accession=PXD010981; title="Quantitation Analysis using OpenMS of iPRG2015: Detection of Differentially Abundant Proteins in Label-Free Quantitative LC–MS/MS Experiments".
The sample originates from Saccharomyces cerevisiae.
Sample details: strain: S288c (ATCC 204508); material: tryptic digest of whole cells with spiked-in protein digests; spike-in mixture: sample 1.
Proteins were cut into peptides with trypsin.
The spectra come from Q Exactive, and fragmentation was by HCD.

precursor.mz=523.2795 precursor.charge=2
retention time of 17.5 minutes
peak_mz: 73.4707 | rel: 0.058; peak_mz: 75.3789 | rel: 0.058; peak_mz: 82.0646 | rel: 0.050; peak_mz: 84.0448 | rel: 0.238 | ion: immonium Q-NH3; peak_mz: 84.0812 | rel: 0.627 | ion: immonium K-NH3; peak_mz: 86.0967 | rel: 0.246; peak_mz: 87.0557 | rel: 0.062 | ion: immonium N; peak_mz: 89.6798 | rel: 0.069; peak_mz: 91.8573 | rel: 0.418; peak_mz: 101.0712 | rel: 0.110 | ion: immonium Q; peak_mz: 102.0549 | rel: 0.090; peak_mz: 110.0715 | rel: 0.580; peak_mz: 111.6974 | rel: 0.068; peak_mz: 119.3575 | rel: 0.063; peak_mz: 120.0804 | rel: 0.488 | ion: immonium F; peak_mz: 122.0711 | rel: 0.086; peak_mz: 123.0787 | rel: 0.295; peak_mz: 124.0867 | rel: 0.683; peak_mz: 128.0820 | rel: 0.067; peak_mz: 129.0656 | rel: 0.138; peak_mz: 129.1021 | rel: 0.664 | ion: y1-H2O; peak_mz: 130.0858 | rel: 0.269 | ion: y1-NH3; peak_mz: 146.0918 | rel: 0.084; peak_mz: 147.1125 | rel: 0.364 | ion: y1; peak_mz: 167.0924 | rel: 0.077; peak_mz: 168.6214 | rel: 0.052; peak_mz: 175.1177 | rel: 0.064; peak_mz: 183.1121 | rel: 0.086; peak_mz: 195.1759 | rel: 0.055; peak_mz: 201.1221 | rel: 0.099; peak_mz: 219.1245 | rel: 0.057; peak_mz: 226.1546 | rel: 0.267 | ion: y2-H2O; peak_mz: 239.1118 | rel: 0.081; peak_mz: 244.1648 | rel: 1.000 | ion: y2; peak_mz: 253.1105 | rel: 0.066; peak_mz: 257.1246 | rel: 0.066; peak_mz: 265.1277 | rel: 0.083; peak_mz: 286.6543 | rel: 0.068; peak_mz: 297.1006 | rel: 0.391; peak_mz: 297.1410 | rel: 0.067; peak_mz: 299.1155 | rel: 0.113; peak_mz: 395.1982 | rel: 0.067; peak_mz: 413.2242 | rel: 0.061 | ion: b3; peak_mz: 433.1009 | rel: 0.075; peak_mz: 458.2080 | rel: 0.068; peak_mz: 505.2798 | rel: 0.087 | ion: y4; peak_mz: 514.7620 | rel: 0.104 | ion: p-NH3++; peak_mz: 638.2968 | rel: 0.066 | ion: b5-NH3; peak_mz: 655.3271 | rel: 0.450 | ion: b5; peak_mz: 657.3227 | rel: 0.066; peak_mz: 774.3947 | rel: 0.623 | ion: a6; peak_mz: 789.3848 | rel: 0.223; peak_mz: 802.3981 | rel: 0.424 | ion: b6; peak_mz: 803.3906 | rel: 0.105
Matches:
* RQQQNFPK [near certain]
PTMs: none; Chemical formula: C45H72N16O13; Monoisotopic mass: 1044.5465 Da; Cleavages seen: 5 of 7; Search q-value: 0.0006; Source protein: LSM1-LSM7 complex subunit LSM1 (LSM1, P47017); Stretches of unproven order: R1-Q3